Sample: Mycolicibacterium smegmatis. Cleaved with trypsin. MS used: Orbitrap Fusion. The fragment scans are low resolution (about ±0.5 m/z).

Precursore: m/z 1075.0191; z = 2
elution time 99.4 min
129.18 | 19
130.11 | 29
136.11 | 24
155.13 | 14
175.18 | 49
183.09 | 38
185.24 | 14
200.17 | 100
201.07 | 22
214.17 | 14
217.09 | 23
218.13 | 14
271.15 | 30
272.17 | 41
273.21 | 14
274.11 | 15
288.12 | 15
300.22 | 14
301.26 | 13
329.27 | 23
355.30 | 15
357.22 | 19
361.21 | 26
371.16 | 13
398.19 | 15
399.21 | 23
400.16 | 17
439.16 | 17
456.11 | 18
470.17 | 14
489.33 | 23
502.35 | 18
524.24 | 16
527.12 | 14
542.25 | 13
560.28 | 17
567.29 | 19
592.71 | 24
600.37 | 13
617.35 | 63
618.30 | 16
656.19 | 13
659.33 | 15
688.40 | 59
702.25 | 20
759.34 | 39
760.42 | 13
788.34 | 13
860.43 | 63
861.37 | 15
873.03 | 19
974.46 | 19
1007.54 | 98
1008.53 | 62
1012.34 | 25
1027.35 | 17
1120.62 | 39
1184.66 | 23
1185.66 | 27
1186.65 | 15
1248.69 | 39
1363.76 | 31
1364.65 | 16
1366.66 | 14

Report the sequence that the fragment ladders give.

From precursor m/z 1075.0191 and charge 2+, the neutral mass comes to 2148.024 Da.

The y-ion series, read from the C-terminus, with a start of 19.018 (water plus a proton):
y1 175.18: +156.16 = R
y2 361.21: +186.03 = W
y3 489.33: +128.12 = K/Q
y4 560.28: +70.95 = A
y5 617.35: +57.07 = G
y6 688.40: +71.05 = A
y7 759.34: +70.94 = A
y8 860.43: +101.09 = T
y9 1007.54: +147.11 = F
y10 1120.62: +113.08 = L/I
y11 1248.69: +128.07 = K/Q
y12 1363.76: +115.07 = D
MH+ exceeds the last y ion by 785.27, corresponding to a stretch of undetermined residues

Start at 1.007 (a proton) and follow the b series from the N-terminus:
b2 200.17: +199.16 = a gap that could be A + K/Q
b3 271.15: +70.98 = A

Between the cleavages of b 271.15 and y 1363.76, by the precursor mass: 515.13 = a stretch of undetermined residues

Partial sequence: {199.16}A{515.13}D(K/Q)LFTAAGA(K/Q)WR. L is written for L/I.

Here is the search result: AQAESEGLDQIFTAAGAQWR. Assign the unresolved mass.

Gap 199.16 -> AQ (199.096)
Gap 515.13 -> ESEGL (515.223)
Whole peptide: calculated 2148.024 Da, measured 2148.024.

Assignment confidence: confident, 99%
Ions assigned: y1+ 175.18, y2+ 361.21, y3+ 489.33, y4+ 560.28, y5+ 617.35, y6+ 688.40, y7+ 759.34, y8+ 860.43, y9+ 1007.54, y10+ 1120.62, y11+ 1248.69, y12+ 1363.76, b2+ 200.17, b3+ 271.15, y4-H2O+ 542.25, y5-NH3+ 600.37, b2-NH3+ 183.09, b5-NH3+ 470.17, b7-NH3+ 656.19, y5+ isotope 618.30, y7+ isotope 760.42, y8+ isotope 861.37, y9+ isotope 1008.53, y12+ isotope 1364.65